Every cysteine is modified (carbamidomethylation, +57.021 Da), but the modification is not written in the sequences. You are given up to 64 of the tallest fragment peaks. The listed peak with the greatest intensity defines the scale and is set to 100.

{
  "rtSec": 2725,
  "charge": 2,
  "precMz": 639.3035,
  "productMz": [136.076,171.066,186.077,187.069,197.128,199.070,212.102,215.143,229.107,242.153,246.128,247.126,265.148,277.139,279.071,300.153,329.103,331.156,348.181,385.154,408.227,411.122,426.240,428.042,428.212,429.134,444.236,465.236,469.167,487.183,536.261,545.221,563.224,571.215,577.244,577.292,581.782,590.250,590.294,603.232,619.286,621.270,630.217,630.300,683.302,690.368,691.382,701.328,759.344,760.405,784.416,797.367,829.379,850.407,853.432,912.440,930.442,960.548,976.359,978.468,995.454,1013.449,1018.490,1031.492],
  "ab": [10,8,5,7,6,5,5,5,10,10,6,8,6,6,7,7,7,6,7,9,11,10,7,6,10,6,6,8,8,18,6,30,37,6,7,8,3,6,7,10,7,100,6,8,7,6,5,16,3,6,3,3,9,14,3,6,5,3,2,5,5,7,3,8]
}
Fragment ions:
m/z 247.126: y2+
m/z 348.181: y3+
m/z 577.292: y6+
m/z 690.368: y7+
m/z 850.407: y8+
m/z 978.468: y9+
m/z 187.069: b2+
m/z 300.153: b3+
m/z 428.212: b4+
m/z 701.328: b6+
m/z 829.379: b8+
m/z 930.442: b9+
m/z 1031.492: b10+
m/z 571.215: b5-NH3+
m/z 912.440: b9-H2O+
m/z 630.300: precursor-H2O++
m/z 242.153: internal-IGA
Likeliest peptide: GELQCIGATTLD
Confidence: 0.70
Competing matches: GELQCIGATTID, probability 0.30
I/L variants: identical fragment masses.

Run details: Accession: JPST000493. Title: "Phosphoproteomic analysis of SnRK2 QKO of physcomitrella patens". Protease used: trypsin. Instrument of acquisition: TripleTOF 5600.